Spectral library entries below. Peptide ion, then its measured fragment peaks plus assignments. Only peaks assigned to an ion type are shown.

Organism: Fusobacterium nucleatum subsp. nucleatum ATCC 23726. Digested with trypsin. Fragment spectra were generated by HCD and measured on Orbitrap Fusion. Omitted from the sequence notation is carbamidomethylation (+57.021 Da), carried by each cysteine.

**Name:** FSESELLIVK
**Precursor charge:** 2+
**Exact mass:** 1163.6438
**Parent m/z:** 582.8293
1) 120.0808	10000 (immonium F)
2) 129.1023	1470 (y1-H2O)
3) 130.0863	878 (y1-NH3)
4) 147.1129	1807 (y1)
5) 207.1130	2179 (a2)
6) 217.0823	764 (internal-SE)
7) 217.0974	909 (b2-H2O)
8) 227.1757	613 (internal-LL)
9) 235.1079	750 (b2)
10) 246.1815	1048 (y2)
11) 330.1666	1630 (internal-SEL)
12) 359.2662	970 (y3)
13) 443.2511	910 (internal-SELL)
14) 459.2102	572 (internal-ESEL)
15) 472.3502	624 (y4)
16) 801.5093	807 (y7)
//
Assignment confidence: 0.99

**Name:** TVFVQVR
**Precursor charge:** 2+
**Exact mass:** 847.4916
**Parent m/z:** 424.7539
1) 101.0709	1517 (immonium Q)
2) 112.0870	275 (immonium R-NH3)
3) 120.0808	1741 (immonium F)
4) 158.0925	779 (y1-NH3)
5) 173.1286	10000 (a2)
6) 175.1190	2566 (y1)
7) 200.1396	356 (internal-VQ-CO)
8) 201.1236	1422 (b2)
9) 219.1494	1459 (internal-VF-CO)
10) 228.1346	616 (internal-VQ)
11) 247.1445	685 (internal-VF)
12) 257.1613	515 (y2-NH3)
13) 274.1877	318 (y2)
14) 375.2033	1096 (internal-FVQ)
15) 385.2198	515 (y3-NH3)
16) 402.2465	1161 (y3)
17) 501.3150	1632 (y4)
18) 648.3834	6064 (y5)
//
Assignment confidence: 0.99

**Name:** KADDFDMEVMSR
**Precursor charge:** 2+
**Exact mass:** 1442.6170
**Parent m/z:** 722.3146
1) 175.1190	3633 (y1)
2) 182.1289	1213 (b2-H2O)
3) 183.1130	1606 (b2-NH3)
4) 200.1395	1764 (b2)
5) 235.1079	1664 (internal-DF-CO)
6) 245.1250	1224 (y2-NH3)
7) 262.1514	1225 (y2)
8) 263.1030	5661 (internal-DF)
9) 298.1402	1465 (b3-NH3)
10) 302.0990	1464 (internal-ADD)
11) 315.1669	2749 (b3)
12) 393.1920	1654 (y3)
13) 430.1938	1612 (b4)
14) 492.2609	4392 (y4)
15) 621.3038	2191 (y5)
16) 692.2897	1196 (b6)
17) 752.3442	10000 (y6)
18) 867.3713	5819 (y7)
19) 1014.4396	8441 (y8)
20) 1129.4659	5978 (y9)
21) 1244.4928	8428 (y10)
22) 1315.5305	9762 (y11)
//
Assignment confidence: 0.99

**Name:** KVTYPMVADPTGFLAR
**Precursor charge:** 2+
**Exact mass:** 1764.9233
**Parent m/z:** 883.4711
1) 175.1189	561 (y1)
2) 185.1285	493 (internal-LA)
3) 200.1758	467 (a2)
4) 229.1006	846 (internal-PM)
5) 328.1691	540 (internal-PMV)
6) 464.2872	919 (a4)
7) 492.2822	598 (b4)
8) 514.2320	992 (internal-PMVAD)
9) 761.4316	10000 (y7)
10) 876.4594	606 (y8)
11) 947.4959	1232 (y9)
12) 1046.5543	908 (y10)
13) 1177.6040	629 (y11)
14) 1274.6572	5527 (y12)
15) 1437.7208	653 (y13)
16) 1538.7686	895 (y14)
//
Assignment confidence: 0.99